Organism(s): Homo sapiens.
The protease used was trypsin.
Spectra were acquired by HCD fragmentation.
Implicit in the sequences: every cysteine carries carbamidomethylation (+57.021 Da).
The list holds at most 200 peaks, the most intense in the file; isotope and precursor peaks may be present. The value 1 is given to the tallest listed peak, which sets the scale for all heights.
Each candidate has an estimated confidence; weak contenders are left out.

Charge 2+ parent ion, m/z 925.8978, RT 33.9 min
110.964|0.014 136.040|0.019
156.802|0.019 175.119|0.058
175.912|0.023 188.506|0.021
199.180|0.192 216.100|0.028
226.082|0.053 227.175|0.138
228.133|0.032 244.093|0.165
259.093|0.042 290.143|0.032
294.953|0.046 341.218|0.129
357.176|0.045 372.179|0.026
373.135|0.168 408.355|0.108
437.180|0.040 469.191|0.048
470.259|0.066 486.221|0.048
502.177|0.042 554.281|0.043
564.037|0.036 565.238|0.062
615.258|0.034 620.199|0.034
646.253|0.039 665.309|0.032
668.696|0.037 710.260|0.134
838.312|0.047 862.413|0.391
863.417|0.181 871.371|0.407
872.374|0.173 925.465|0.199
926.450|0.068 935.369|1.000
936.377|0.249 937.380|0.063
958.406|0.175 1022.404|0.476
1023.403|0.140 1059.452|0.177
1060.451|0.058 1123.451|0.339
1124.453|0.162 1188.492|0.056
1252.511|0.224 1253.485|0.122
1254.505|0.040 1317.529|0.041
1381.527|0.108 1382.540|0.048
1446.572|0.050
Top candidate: ILNEEETSPQCQ[Deamidated]MDR (0.95) / ILNEEETSPQ[Deamidated]CQMDR (0.05)
Modified residues: deamidation on Q12
Molecular formula: C73H119N21O31S2
Calculated monoisotopic mass: 1849.7822 Da
Error: -0.6 ppm
Protein: NCK-interacting protein with SH3 domain (NCKIPSD, Q9NZQ3)
Position in protein: 690-704
Neutral mass: 1849.781 Da
Order not shown by the fragments: C11-M13
Peak assignments, assuming the first:
175.119  y1
199.180  a2
216.100  NE-CO internal
226.082  NE-H2O internal
227.175  b2
228.133  LN internal
244.093  NE internal
259.093  EE internal
290.143  y2
341.218  b3
357.176  LNE internal
373.135  NEE internal
470.259  b4
486.221  LNEE internal
502.177  NEEE internal
710.260  y5
838.312  y6
935.369  y7
936.377  y7 isotope
937.380  y7 2nd isotope
1022.404  y8
1023.403  y8 isotope
1123.451  y9
1124.453  y9 isotope
1381.527  y11
1382.540  y11 isotope